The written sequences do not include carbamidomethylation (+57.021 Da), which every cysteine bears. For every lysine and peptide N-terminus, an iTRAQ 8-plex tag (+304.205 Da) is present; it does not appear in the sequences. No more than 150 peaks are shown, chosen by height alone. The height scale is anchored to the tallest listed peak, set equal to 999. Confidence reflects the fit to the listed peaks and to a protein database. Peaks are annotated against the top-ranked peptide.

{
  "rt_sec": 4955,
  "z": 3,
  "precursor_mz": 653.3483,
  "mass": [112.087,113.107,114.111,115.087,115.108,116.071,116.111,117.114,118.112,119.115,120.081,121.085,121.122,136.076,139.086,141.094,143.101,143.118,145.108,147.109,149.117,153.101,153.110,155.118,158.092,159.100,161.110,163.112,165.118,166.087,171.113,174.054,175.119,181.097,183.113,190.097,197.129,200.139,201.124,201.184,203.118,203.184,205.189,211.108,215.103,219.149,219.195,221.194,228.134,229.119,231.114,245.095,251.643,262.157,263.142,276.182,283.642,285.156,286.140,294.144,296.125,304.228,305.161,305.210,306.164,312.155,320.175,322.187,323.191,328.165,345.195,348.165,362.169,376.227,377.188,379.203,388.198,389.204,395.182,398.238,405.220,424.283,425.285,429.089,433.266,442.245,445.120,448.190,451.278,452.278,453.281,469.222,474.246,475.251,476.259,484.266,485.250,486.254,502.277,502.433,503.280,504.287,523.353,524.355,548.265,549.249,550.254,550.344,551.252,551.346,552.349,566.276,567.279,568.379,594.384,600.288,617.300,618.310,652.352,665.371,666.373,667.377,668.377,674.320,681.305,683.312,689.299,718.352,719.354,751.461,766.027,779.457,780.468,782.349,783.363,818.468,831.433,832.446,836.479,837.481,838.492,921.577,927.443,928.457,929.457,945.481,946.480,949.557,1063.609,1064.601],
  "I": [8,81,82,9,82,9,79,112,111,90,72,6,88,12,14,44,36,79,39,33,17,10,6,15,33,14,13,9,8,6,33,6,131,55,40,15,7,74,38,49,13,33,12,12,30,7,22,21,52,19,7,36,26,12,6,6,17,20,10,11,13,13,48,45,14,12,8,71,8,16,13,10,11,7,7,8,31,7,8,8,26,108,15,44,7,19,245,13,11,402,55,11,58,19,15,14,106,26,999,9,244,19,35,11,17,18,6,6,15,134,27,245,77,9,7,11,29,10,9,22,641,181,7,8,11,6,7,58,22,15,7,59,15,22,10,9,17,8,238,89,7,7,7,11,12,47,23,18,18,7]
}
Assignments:
y1 +R	175.119
y2 +F	322.187
y3 +M[+15.9949]	469.222
y4 +P	566.276
y4^2	283.642
y5 +D	681.305
y6 +T	782.349
b1 +F	452.278
b2 +V	551.346
b3 +D	666.373
b4 +I	779.457
b5 +G	836.479
b6 +I	949.557
b7 +N	1063.609
y1-NH3	158.092
y2-NH3	305.161
y3-CH4SO	405.220
y4-CH4SO	502.277
y4-H2O	548.265
y4-NH3	549.249
y4-CH4SO^2	251.643
y5-CH4SO	617.300
y6-CH4SO	718.352
y7-CH4SO	831.433
y8-CH4SO	945.481
b5-H2O	818.468
a1	424.283
a2	523.353
a4	751.461
a6	921.577
IG-CO internal	143.118
IG internal	171.113
IN-CO internal	200.139
DI-CO internal	201.124
VD internal	215.103
IN internal	228.134
DI internal	229.119
PM[+15.9949] internal	245.095
GIN internal	285.156
DIG internal	286.140
IGIN internal	398.238
R-NH3 immonium	112.087
intact tag	305.210
tag reporter	113.107
tag reporter	114.111
tag reporter	115.108
tag reporter	116.111
tag reporter	117.114
tag reporter	118.112
tag reporter	119.115
tag reporter	121.122
y2-NH3 M+1	306.164
y2 M+1	323.191
a1 M+1	425.285
b1 M+1	453.281
y4-CH4SO M+1	503.280
y4-CH4SO M+2	504.287
a2 M+1	524.355
y4-NH3 M+1	550.254
b2 M+1	552.349
y4 M+1	567.279
y5-CH4SO M+1	618.310
b3 M+1	667.377
b3 M+2	668.377
y6-CH4SO M+1	719.354
b4 M+1	780.468
y6 M+1	783.363
y7-CH4SO M+1	832.446
b5 M+1	837.481
b5 M+2	838.492
y8-CH4SO M+1	946.480
b7 M+1	1064.601
Peptide: FVDIGINLTDPM[+15.9949]FR
ID confidence: 99%
Alternatives: none in contention
Mods: oxidation on M12
Molecular formula: C82[13C]7H140N21[15N]O25S
Error: -2.8 ppm
Matched intensity: 78%
Bond coverage: 13 of 13
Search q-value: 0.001
Observed mass: 1957.023 Da
Residues whose order the peaks leave open: none

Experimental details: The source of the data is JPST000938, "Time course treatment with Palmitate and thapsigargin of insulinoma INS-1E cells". The sample under study is from Rattus rattus. Sample conditions: material: INS-1E insulinoma cells; strain: INS-1E. The digestion used trypsin. These are HCD spectra acquired on LTQ Orbitrap Velos.